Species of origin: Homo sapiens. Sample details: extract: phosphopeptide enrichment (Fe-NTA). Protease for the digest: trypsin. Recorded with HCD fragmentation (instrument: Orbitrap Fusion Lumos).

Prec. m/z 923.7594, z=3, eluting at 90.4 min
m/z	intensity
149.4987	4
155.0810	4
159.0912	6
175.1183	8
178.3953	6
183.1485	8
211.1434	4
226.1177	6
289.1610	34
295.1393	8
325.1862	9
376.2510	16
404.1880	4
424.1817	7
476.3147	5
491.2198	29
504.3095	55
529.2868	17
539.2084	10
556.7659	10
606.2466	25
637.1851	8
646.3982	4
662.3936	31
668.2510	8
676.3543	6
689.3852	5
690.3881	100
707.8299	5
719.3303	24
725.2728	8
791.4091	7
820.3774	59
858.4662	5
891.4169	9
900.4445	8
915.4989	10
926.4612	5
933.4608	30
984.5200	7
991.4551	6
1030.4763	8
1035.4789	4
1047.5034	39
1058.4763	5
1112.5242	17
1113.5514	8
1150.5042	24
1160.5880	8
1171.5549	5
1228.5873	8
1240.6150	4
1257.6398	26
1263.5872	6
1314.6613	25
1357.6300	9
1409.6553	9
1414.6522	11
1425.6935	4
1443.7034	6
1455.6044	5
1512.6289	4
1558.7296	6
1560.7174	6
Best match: [+304.2071]-AQWPQS[+79.9663]EDEGPLNLTLDSDGGR
P(correct): 0.99
Modified residues: a TMTpro tag on the N-terminus and phosphorylation on S6
Calculated monoisotopic mass: 2768.2615 Da
Precursor error: -1.9 ppm
Intensity explained: 75%
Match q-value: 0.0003
Protein match: Isoform 3 of Protein Wiz (WIZ, O95785-3)
Position in protein: 201-222
Taxon: Homo sapiens
Observed mass: 2768.256 Da
Residues the ladder does not order: P4-Q5, S6-E7
Matched peaks:
690.3881,b3
820.3774,y8
504.3095,b2
1047.5034,y10
289.1610,y3
662.3936,a3
933.4608,y9
491.2198,y5
1257.6398,y12
1314.6613,y13
606.2466,y6
719.3303,y7
376.2510,b1
1414.6522,b10-H3PO4
915.4989,b5
1357.6300,b9-H3PO4
325.1862,internal-PLN
1160.5880,y11
175.1183,y1
637.1851,internal-PQS[+79.9663]ED
1228.5873,b8-H3PO4
183.1485,internal-PL-CO
1030.4763,y10-NH3
984.5200,b6-H3PO4
226.1177,internal-PQ
159.0912,immonium W
1443.7034,y14
1558.7296,y15
991.4551,y19-H3PO4²⁺
1455.6044,b9
476.3147,a2
1512.6289,b10
404.1880,y4
211.1434,internal-PL
155.0810,internal-GP
1240.6150,y12-NH3
1425.6935,y14-H2O